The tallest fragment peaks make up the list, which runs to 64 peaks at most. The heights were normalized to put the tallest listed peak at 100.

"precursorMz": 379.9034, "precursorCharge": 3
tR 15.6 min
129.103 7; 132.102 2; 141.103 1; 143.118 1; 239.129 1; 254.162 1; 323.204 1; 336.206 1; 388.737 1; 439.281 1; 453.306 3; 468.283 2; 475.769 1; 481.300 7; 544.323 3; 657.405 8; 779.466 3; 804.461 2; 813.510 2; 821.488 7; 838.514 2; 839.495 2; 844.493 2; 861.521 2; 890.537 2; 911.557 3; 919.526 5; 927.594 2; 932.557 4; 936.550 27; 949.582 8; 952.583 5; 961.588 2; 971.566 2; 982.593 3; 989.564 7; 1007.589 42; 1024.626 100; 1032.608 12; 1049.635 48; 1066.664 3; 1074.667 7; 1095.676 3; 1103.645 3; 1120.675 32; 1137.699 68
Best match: APRRPSRKGL
Conf.: confident, 99%
Next best: none
PTMs: none; Molecular formula: C48H88N20O12; Cleavages seen: 6 of 9; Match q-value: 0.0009; Protein match: Chromodomain-helicase-DNA-binding protein 4 (CHD4, Q14839); Residues: 1383-1392; Taxon: Homo sapiens; Precursor neutral mass: 1136.688 Da; Order not fixed by the main ion series: P2-R3, P5-R7
Fragment assignments: 1137.70 p+ | 1049.64 y9-NH3+ | 949.58 b8+ | 657.41 y6+ | 481.30 b4+ | 821.49 b7+ | 952.58 y8-NH3+ | 932.56 b8-NH3+ | 1066.66 y9+ | 453.31 a4+ | 132.10 y1+ | 804.46 b7-NH3+ | 813.51 y7+ | 141.10 a2+

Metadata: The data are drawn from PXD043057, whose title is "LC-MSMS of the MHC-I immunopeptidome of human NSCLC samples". The biological material was derived from Homo sapiens. Recorded for this sample: material: lung tumor tissue; clinical group: non-small cell lung carcinoma; extract: MHC class I immunoprecipitation (W6/32), eluted peptides. Note that the peptides were measured with no protease digestion. Run on orbitrap.